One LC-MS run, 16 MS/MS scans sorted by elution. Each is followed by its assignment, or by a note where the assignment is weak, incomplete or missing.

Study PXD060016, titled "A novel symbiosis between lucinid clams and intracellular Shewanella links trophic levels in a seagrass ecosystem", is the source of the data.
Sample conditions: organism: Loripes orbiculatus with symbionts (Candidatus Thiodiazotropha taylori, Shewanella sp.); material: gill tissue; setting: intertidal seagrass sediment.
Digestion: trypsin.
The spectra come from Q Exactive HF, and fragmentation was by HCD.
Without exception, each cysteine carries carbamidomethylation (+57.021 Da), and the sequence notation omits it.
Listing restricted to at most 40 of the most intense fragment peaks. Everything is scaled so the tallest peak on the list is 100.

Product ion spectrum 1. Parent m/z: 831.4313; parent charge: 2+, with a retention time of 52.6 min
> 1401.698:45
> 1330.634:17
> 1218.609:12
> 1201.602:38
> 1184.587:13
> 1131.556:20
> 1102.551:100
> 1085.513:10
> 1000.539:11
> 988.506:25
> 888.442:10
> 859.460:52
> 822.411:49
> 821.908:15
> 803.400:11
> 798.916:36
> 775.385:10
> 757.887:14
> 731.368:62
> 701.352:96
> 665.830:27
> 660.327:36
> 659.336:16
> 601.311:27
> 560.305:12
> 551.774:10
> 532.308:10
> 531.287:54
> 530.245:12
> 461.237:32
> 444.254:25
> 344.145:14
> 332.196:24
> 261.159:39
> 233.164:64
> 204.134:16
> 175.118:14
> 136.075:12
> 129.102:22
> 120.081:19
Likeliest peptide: no reliable match

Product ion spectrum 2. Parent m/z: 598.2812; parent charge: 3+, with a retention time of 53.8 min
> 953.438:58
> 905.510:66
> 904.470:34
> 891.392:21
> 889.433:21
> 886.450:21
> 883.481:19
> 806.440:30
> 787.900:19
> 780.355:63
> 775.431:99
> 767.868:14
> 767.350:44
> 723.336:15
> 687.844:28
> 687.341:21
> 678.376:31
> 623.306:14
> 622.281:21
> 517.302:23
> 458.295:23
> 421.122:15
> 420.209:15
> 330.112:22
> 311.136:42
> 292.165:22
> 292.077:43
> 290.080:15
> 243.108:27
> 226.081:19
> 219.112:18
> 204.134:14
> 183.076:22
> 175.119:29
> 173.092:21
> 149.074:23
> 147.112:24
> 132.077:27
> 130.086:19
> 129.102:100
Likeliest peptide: EAQLEAATAQGTADAAM[+15.9949]K (prob. 0.60)
Peak assignments:
y(1)-H2O 129.102
y(8) 780.355
b(3)-H2O 311.136
y(1) 147.112
b(2)-H2O 183.076
y(6) 622.281
a(2) 173.092
y(9)-NH3 891.392
y(1)-NH3 130.086
y(7) 723.336

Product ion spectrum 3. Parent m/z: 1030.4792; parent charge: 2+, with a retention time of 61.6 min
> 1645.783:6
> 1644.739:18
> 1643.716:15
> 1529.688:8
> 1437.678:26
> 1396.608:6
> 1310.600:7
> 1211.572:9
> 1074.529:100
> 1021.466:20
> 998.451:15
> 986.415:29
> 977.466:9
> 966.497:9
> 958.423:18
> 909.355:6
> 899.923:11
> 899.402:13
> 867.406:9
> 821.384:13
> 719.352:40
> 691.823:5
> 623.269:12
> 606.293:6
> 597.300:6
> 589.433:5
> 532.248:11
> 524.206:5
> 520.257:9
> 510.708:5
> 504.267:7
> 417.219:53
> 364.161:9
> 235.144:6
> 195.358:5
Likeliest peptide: VYGTSDPEHPGVAAFN[+0.9840]GQGR (prob. 0.90)
Peak assignments:
y(11) 1074.529
y(4) 417.219
y(14)++ 719.352
b(9) 986.415
y(14) 1437.678
parent-H2O++ 1021.466
a(9) 958.423
b(16) 1643.716
y(8) 821.384
y(18)++ 899.402
b(6) 623.269
y(5) 532.248
y(10) 977.466
y(12) 1211.572
PEH internal 364.161
b(13) 1310.600
a(2) 235.144
y(12)++ 606.293

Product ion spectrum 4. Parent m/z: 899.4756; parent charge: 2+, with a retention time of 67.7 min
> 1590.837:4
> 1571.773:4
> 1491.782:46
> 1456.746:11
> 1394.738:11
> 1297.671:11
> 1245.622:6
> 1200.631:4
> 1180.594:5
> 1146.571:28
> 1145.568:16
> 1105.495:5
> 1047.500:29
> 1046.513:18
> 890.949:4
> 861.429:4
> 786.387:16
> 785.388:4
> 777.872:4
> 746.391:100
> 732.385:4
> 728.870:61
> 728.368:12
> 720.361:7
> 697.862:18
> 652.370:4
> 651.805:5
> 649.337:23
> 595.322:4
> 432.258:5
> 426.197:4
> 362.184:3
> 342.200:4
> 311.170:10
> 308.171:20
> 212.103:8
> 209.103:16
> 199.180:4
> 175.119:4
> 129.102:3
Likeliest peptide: ILDPNVVGQ[+0.9840]EHYSVAR (prob. 0.90)
Peak assignments:
y(13)++ 728.870
y(9) 1047.500
y(10) 1146.571
y(14)++ 786.387
y(13) 1456.746
y(13)-NH3++ 720.361
y(11) 1245.622
y(4) 432.258
y(1) 175.119
parent-NH3++ 890.949
y(6) 732.385
y(5) 595.322
y(14)-NH3++ 777.872
y(14) 1571.773
y(7) 861.429
b(3) 342.200
a(2) 199.180
b(6) 652.370

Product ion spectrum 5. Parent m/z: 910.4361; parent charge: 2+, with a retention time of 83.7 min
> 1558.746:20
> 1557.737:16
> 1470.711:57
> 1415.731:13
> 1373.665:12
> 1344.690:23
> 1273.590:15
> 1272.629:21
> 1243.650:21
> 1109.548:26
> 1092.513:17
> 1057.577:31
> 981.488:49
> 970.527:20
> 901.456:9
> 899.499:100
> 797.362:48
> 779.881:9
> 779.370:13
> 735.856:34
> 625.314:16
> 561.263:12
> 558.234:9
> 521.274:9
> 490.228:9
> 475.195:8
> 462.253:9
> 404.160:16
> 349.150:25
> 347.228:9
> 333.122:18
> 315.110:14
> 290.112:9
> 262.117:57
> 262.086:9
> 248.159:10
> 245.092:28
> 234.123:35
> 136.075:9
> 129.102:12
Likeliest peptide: NFSPTYQALGDYDVTK as its M+1 isotope (prob. 0.99)
Peak assignments:
b(2) 262.117
y(13) 1470.711
y(9) 981.488
y(7) 797.362
a(2) 234.123
y(13)++ 735.856
b(2)-NH3 245.092
y(10) 1109.548
b(3) 349.150
y(11) 1272.629
y(14) 13C 1558.746
y(10)-NH3 1092.513
y(14) 1557.737
y(5) 625.314
y(14)++ 779.370
y(12) 1373.665
y(1)-H2O 129.102
PTYQA internal 561.263
y(2) 248.159
PTYQ internal 490.228
y(3) 347.228
y(4) 462.253
Imm-Y 136.075

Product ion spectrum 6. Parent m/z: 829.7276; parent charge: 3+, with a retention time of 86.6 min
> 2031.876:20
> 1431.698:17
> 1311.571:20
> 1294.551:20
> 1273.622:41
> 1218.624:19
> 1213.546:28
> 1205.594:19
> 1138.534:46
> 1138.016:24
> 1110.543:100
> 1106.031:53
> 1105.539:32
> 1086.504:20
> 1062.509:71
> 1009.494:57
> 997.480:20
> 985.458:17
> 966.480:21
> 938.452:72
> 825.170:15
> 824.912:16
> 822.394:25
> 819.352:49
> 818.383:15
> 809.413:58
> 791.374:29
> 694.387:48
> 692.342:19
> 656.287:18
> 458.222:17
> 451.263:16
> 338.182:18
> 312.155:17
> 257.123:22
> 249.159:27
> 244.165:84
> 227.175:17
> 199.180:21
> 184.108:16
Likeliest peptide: ESLQQQGWQQYTAEDGSVIYR as its M+1 isotope (prob. 0.90)
Peak assignments:
y(10) 1110.543
y(8) 938.452
y(7) 809.413
y(9) 1009.494
y(6) 694.387
y(11) 1273.622
b(10) 1213.546
y(12)-H2O++ 692.342
y(2) 338.182
b(3)-H2O 312.155
b(4) 458.222
y(3) 451.263

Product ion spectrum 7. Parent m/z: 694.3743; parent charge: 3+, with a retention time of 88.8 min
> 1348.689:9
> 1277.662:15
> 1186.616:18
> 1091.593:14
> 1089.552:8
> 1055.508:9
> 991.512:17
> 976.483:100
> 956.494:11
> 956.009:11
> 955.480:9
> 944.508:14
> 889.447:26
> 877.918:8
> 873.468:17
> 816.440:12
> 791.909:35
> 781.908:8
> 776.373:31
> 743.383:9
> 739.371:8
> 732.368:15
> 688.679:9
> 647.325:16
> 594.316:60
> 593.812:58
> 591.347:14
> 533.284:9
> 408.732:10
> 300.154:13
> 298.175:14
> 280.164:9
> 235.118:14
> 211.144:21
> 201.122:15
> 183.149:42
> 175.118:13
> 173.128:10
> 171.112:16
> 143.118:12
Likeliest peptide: VAEVVPHAWFAGPQTTTLR as its M+1 isotope (prob. 0.99)
Peak assignments:
y(16)+++ 594.316
y(14)++ 791.909
y(8) 873.468
b(2) 171.112
y(11) 1277.662
y(9) 944.508
y(10) 1091.593
y(5) 591.347
y(1) 175.118
b(3) 300.154
a(2) 143.118
y(7)++ 408.732
y(12) 1348.689
y(13)++ 743.383

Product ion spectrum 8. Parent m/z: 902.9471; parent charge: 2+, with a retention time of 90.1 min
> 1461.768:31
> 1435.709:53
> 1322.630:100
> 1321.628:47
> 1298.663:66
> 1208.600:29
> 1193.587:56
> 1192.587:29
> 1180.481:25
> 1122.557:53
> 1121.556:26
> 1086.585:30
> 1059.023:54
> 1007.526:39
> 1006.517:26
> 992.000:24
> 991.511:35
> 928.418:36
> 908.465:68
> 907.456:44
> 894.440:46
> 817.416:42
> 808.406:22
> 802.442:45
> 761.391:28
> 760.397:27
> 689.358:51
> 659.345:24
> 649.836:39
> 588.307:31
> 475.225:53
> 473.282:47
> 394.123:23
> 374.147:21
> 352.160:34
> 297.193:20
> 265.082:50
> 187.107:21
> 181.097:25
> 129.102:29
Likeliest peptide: GNPTIEADVFTADGAIGR as its M+1 isotope (prob. 0.99)
Peak assignments:
y(13) 13C 1322.630
y(9) 13C 908.465
y(12) 13C 1193.587
y(11) 13C 1122.557
y(5) 473.282
y(13) 1321.628
y(9) 907.456
y(10) 13C 1007.526
b(4)-H2O 352.160
y(6) 588.307
y(12) 1192.587
y(8) 760.397
y(10) 1006.517
y(11) 1121.556
y(7) 659.345
y(16)-NH3++ 808.406

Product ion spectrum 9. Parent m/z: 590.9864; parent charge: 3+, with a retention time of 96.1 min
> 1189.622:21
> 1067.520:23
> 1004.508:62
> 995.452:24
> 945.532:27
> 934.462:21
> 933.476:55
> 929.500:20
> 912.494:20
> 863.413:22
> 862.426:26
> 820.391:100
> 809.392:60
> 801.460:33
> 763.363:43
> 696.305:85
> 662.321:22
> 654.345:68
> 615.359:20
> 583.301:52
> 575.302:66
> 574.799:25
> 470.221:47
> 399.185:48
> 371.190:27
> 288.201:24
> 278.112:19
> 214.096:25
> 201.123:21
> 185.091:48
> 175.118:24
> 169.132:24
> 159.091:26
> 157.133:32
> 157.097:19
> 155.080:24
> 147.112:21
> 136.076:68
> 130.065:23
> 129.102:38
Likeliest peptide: [+26.0157]-TGVDALAIAIGTSHGAYK (prob. 0.90)
Peak assignments:
y(8) 820.391
Imm-Y 136.076
b(7) 654.345
y(10) 1004.508
y(9) 933.476
b(6) 583.301
b(4) 399.185
b(2) 185.091
b(5) 470.221
y(7) 763.363
y(1)-H2O 129.102
a(4) 371.190
y(6) 662.321
y(1) 147.112
a(2) 157.097

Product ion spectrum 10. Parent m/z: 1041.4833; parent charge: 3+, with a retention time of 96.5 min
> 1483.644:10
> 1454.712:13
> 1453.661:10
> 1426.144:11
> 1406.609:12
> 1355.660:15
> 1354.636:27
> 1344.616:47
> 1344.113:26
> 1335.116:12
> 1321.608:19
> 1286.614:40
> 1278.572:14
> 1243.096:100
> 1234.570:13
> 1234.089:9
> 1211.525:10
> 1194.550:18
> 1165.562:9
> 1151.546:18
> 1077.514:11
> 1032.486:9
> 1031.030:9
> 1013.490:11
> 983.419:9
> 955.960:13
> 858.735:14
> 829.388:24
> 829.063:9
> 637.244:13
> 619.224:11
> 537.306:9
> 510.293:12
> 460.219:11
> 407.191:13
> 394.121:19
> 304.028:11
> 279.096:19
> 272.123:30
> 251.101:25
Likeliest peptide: GVDYDSPSFQDSALWVANKDVSDDTVYK as its M+1 isotope (prob. 0.90)
Peak assignments:
y(22)++ 1243.096
y(24)++ 13C 1344.616
y(23)++ 1286.614
b(3) 272.123
y(12) 1354.636
y(24)++ 1344.113
DY-CO internal 251.101
DY internal 279.096
DYD internal 394.121
y(21)++ 1194.550
y(10)-H2O 1151.546
b(6) 637.244
y(17)++ 955.960
y(22)-NH3++ 1234.570
b(26)++ 1406.609
y(24)-H2O++ 1335.116
y(4) 510.293
y(18)++ 1013.490
PSFQ internal 460.219
b(6)-H2O 619.224
y(19)++ 1077.514
b(19)-NH3++ 1032.486
y(22)-H2O++ 1234.089

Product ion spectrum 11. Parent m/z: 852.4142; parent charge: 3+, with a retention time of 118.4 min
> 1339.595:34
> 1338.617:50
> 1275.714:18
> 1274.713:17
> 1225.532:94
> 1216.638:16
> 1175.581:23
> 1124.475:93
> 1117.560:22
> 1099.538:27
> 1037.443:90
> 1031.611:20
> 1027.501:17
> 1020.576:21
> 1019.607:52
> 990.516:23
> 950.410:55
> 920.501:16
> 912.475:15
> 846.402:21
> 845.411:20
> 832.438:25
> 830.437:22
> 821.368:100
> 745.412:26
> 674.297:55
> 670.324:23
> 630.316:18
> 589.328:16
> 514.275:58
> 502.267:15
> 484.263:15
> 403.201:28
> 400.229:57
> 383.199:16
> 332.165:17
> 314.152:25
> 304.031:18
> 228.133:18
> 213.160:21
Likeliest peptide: MSLAVQTVASEVLTSSEFCNPQR as its M+1 isotope (prob. 0.99)
Peak assignments:
y(6) 821.368
y(10) 1225.532
y(9) 1124.475
y(8) 1037.443
y(4) 514.275
y(3) 400.229
y(7) 950.410
y(5) 674.297
y(11) 1338.617
b(4) 403.201
b(11)-H2O 1099.538
b(3)-H2O 314.152
b(11) 1117.560
b(8) 830.437
VL internal 213.160
parent-NH3+++ 846.402
VQ internal 228.133
b(6) 630.316
b(3) 332.165
y(3)-NH3 383.199
b(12) 1216.638
b(5)-H2O 484.263
b(5) 502.267

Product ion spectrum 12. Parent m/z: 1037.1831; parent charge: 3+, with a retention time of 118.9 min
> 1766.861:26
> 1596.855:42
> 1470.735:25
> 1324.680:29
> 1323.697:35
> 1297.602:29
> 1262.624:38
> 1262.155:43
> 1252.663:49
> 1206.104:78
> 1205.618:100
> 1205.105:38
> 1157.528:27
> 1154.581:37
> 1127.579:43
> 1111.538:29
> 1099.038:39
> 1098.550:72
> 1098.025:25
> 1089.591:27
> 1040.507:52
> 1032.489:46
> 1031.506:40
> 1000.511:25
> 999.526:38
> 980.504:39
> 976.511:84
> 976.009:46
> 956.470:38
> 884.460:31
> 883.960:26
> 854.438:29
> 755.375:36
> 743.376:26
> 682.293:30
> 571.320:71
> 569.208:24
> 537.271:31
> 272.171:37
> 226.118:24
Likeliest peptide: AGNPDMLTLDEPSPAGAFAYNTVLCNIKK as its M+2 isotope (prob. 0.85)
Peak assignments:
y(18)++ 13C 976.511
y(19)++ 1040.507
y(10) 1252.663
y(18)++ 976.009
y(19)-H2O++ 1031.506
y(22)++ 1205.105
y(21)++ 1154.581
y(11) 1323.697
y(16)++ 13C 884.460
b(7)-NH3 682.293
b(11) 1157.528
y(9) 1089.591
y(16)++ 883.960
y(20)++ 1098.025
b(6)-NH3 569.208
PAG internal 226.118

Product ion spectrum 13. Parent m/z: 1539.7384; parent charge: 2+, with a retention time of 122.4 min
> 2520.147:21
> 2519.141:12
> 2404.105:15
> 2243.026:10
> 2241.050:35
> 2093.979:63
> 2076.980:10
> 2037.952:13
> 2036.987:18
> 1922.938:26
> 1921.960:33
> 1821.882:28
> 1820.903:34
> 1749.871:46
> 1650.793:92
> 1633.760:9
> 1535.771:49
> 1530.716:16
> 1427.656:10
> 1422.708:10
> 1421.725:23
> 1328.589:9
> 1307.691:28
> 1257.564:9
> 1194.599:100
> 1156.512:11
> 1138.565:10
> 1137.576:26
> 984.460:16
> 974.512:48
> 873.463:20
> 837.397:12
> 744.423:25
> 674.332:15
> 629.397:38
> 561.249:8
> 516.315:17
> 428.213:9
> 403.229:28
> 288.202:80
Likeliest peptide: ISTGSLDYFGDTAVDNNLGYTEDLLDLR as its M+1 isotope (prob. 0.99)
Peak assignments:
y(10) 1194.599
y(14) 1650.793
y(2) 288.202
y(19) 2093.979
y(13) 1535.771
y(8) 974.512
y(15) 1749.871
y(5) 629.397
y(20) 2241.050
y(16) 1820.903
y(17) 1921.960
y(11) 1307.691
y(3) 403.229
y(9) 1137.576
y(6) 744.423
y(12) 1421.725
y(22) 13C 2520.147
y(7) 873.463
y(18) 2036.987
y(4) 516.315
parent-NH3++ 1530.716
b(9) 984.460
y(21) 2404.105
b(7) 674.332
b(8) 837.397
y(22) 2519.141
b(11) 1156.512
y(19)-NH3 2076.980
b(14) 1427.656
b(5)-H2O 428.213
b(12) 1257.564
y(14)-NH3 1633.760
b(13) 1328.589

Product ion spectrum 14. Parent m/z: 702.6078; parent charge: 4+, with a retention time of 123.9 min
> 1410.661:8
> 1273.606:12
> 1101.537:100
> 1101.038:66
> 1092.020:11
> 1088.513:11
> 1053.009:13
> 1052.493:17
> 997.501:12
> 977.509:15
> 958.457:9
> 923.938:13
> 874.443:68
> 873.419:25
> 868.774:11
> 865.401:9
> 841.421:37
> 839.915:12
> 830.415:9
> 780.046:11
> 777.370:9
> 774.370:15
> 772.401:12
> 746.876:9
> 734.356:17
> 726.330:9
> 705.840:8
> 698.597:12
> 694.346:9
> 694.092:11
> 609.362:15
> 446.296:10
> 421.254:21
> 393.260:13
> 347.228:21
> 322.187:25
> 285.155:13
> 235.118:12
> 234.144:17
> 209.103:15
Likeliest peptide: GQVLAHPGSITPHTHFECEVYVLSK as its M+1 isotope (prob. 0.98)
Peak assignments:
y(19)++ 13C 1101.537
y(23)+++ 874.443
y(19)++ 1101.038
y(22)+++ 841.421
y(14)++ 873.419
LAH internal 322.187
y(3) 347.228
VLAH internal 421.254
y(2) 234.144
y(19)+++ 734.356
AH internal 209.103
y(5) 609.362
b(3) 285.155
y(15)++ 923.938
HP internal 235.118
y(10) 1273.606
y(8) 997.501
y(19)-H2O++ 1092.020
y(20)+++ 780.046
y(4) 446.296
b(9)-NH3 830.415
y(11) 1410.661
y(11)++ 705.840

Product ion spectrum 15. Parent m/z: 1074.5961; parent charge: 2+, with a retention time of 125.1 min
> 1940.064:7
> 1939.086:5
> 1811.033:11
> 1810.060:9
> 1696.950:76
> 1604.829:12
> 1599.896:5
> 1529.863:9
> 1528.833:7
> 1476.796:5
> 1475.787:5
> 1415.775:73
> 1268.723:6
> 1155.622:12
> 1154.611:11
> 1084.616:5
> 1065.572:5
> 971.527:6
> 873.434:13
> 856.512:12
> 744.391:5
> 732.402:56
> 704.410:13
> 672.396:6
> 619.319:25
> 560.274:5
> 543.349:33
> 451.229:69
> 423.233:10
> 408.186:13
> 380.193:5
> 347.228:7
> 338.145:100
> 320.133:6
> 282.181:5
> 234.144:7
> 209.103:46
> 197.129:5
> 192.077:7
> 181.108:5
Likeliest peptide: AHELPALPYAIDALEPVISK as its M+1 isotope (prob. 0.99)
Peak assignments:
b(3) 338.145
y(16) 1696.950
y(13) 1415.775
b(4) 451.229
b(7) 732.402
b(2) 209.103
y(5) 543.349
b(6) 619.319
a(7) 704.410
b(15) 1604.829
y(8) 856.512
a(4) 423.233
y(3) 347.228
y(2) 234.144
y(6) 672.396
b(3)-H2O 320.133
b(14) 13C 1476.796
LPA internal 282.181
y(10) 1084.616
a(2) 181.108
PYAID internal 560.274
y(15) 1599.896
parent-NH3++ 1065.572
PV internal 197.129
HEL internal 380.193
y(18) 1939.086
b(14) 1475.787

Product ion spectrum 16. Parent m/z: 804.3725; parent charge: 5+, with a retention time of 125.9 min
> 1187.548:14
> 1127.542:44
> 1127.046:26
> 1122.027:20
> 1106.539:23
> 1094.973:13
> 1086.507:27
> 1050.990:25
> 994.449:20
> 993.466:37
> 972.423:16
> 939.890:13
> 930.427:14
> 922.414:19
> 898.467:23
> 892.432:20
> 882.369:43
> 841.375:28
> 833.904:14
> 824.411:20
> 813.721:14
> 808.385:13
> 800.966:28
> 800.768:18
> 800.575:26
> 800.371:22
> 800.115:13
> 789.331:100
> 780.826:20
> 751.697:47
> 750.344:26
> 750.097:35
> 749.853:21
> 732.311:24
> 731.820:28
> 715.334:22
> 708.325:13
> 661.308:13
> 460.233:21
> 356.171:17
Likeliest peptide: TAEKYDLAVDWHPKPLGDTDWN[+0.9840]GSGMHANFSNGPMR as its M+2 isotope (prob. 0.90)
Peak assignments:
y(15)++ 789.331
b(20)+++ 751.697
b(20)++ 13C 1127.542
y(16)++ 882.369
y(9) 993.466
y(14)++ 731.820
b(20)++ 1127.046
parent-NH3^5 800.575
b(10) 1106.539
b(12)++ 715.334
parent-H2O^5 800.371
y(4) 460.233
y(15)-NH3++ 780.826
b(8) 892.432
y(8) 922.414
b(21)+++ 813.721
y(7) 808.385
y(6) 661.308
y(17)++ 939.890
b(6) 708.325